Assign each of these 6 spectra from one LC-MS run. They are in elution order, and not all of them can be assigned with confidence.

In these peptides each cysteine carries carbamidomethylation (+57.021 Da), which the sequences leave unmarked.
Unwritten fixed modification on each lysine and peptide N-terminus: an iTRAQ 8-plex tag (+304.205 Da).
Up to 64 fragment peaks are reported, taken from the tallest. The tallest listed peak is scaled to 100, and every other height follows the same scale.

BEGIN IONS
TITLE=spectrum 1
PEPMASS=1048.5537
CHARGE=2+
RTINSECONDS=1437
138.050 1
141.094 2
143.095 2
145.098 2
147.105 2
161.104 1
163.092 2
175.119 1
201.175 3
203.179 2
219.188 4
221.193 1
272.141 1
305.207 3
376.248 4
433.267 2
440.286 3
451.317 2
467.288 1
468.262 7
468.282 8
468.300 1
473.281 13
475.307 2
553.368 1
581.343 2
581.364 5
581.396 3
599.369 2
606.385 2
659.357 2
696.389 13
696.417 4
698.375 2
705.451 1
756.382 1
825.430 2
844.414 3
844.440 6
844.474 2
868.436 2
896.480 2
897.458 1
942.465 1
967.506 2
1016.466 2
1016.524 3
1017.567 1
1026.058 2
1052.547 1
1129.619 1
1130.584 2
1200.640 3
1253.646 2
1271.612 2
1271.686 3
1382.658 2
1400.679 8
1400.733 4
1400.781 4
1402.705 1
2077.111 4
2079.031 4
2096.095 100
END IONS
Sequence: YLN[Deamidated]EAALGDANADAINR
Match probability: 0.99
Formula: C82[13C]7H142N25[15N]O32
Matched peaks: y1 at 175.119, y4 at 473.281, y6 at 659.357, y8 at 844.440, y10 at 1016.466, y13 at 1271.612, y14 at 1400.679, b1 at 468.282, b2 at 581.364, b3 at 696.389, b4 at 825.430, b5 at 896.480, b6 at 967.506, y13-H2O at 1253.646, y14-H2O at 1382.658, a1 at 440.286, a2 at 553.368

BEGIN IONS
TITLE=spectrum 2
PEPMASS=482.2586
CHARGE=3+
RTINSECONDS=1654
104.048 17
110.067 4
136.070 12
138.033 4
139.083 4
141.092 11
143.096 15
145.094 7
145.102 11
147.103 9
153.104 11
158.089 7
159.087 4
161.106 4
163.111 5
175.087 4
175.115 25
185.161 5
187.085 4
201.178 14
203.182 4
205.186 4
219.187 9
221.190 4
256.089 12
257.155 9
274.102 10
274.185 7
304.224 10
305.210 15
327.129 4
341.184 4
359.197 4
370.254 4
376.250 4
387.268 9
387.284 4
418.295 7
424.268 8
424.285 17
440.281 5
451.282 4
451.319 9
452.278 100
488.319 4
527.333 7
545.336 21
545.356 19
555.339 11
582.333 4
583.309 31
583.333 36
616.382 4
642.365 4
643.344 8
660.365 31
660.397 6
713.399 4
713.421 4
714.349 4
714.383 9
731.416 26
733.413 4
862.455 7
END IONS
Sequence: FMMAN[Deamidated]GTLVR
Match probability: 0.99
Formula: C56[13C]7H105N16[15N]O17S2
Matched peaks: y1 at 175.115, y2 at 274.185, y3 at 387.268, y4 at 488.319, y5 at 545.336, y6 at 660.365, y7 at 731.416, y8 at 862.455, b1 at 452.278, b2 at 583.333, b3 at 714.349, y1-NH3 at 158.089, y2-NH3 at 257.155, y5-H2O at 527.333, y6-H2O at 642.365, y6-NH3 at 643.344, y7-H2O at 713.399, y7-NH3 at 714.383, a1 at 424.285, internal N[Deamidated]GT-H2O at 256.089, internal N[Deamidated]GT at 274.102, cleaved tag at 305.210

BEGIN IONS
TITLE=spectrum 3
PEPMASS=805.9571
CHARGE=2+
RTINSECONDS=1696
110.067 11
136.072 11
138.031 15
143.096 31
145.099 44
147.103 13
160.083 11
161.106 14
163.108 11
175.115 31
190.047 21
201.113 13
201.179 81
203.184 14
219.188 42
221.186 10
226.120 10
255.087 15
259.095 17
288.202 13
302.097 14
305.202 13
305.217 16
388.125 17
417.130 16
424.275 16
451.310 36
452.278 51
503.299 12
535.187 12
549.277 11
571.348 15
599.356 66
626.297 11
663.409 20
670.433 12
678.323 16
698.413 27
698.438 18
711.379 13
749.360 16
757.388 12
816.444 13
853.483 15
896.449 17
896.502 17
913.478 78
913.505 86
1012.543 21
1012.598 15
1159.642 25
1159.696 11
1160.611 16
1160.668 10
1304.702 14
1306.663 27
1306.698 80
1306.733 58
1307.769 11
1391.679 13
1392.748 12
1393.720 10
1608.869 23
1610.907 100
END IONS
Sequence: FFVPPSEQSLR
Match probability: 0.65
Matched peaks: y2 at 288.202, y4 at 503.299, y8 at 913.478, y9 at 1012.543, b1 at 452.278, b2 at 599.356, b3 at 698.413, y8-NH3 at 896.449, b9-NH3 at 1306.663, a2 at 571.348, a3 at 670.433

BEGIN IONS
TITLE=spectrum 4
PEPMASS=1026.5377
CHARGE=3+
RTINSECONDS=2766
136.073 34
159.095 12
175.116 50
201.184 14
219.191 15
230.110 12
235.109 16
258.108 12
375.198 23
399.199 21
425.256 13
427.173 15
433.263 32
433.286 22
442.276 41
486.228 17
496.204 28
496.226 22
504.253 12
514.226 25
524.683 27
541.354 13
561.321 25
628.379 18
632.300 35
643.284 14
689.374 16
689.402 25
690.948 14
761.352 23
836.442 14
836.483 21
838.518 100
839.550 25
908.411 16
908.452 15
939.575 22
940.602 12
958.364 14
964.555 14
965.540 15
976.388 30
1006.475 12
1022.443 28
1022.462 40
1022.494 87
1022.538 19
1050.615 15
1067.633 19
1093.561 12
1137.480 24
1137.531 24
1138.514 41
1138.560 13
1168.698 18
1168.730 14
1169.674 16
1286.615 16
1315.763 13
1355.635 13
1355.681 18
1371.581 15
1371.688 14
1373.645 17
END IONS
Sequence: QQQFQEFDYENFTQTPLSVGPLR at M+1
Match probability: 0.85
Alternative assignments: QQQFQEFDYEN[Deamidated]FTQTPLSVGPLR (0.10)
Deamidation and a 13C precursor both add about 1 Da.
Formula: C132[13C]7H206N35[15N]O43
Matched peaks for the first candidate: y1 at 175.116, y4 at 442.276, y5 at 541.354, y6 at 628.379, y8 at 838.518, y9 at 939.575, y10 at 1067.633, y12 at 1315.763, b1 at 433.263, b2 at 561.321, b4 at 836.442, b6 at 1093.561, b8 at 1355.635, y4-NH3 at 425.256, y10-NH3 at 1050.615, immonium Y at 136.073

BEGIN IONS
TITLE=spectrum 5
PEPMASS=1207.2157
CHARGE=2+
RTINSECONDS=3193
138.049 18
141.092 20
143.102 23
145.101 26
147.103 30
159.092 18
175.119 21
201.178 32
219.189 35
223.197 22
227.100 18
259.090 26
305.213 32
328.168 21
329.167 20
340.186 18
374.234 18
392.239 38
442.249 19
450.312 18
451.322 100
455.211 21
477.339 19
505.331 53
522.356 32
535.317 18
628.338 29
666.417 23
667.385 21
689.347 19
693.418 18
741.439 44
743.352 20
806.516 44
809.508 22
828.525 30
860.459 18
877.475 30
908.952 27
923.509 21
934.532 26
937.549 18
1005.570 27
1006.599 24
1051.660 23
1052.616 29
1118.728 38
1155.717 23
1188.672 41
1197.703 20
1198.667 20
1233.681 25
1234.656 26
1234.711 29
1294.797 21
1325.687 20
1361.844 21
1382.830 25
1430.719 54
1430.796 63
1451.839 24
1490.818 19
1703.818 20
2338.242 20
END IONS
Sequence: SISTLQALQDLESSLAK at M+1
Match probability: 0.90
Formula: C91[13C]14H182N26[15N]2O35
Matched peaks: y1 at 451.322, y2 at 522.356, y5 at 809.508, b1 at 392.239, b2 at 505.331, b4 at 693.418, b6 at 934.532, b7 at 1005.570, a2 at 477.339, p-H2O++ at 1197.703, cleaved tag at 305.213

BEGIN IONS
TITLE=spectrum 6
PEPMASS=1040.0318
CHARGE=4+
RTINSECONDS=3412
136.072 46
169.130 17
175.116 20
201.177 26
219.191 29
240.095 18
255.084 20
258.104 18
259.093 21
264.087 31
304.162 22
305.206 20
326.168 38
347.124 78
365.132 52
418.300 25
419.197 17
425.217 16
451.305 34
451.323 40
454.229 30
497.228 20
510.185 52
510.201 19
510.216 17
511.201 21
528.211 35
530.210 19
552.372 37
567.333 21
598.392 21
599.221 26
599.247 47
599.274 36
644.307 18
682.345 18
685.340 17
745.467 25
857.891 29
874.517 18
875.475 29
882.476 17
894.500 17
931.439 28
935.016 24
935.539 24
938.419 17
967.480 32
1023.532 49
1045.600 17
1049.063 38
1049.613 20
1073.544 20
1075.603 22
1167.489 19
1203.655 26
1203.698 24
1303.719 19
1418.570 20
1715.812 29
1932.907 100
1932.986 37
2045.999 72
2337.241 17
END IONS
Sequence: TDNLLEHGGEDDNFAIVFAAMGVNM[Oxidation]ETAQFFK at M+1
Match probability: 0.50
Alternative assignments: TDNLLEHGGEDDNFAIVFAAM[Oxidation]GVNMETAQFFK at M+1 (0.30); TDNLLEHGGEDDNFAIVFAAMGVN[Deamidated]M[Oxidation]ETAQFFK (0.10)
Matched peaks for the first candidate: y1 at 451.323, y2 at 598.392, y3 at 745.467, y6 at 1045.600, b14++ at 931.439, b15 at 1932.907, b16 at 2045.999

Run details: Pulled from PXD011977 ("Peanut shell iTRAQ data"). Biological source: Arachis hypogaea. Protein cleavage by trypsin. Run on TripleTOF 5600.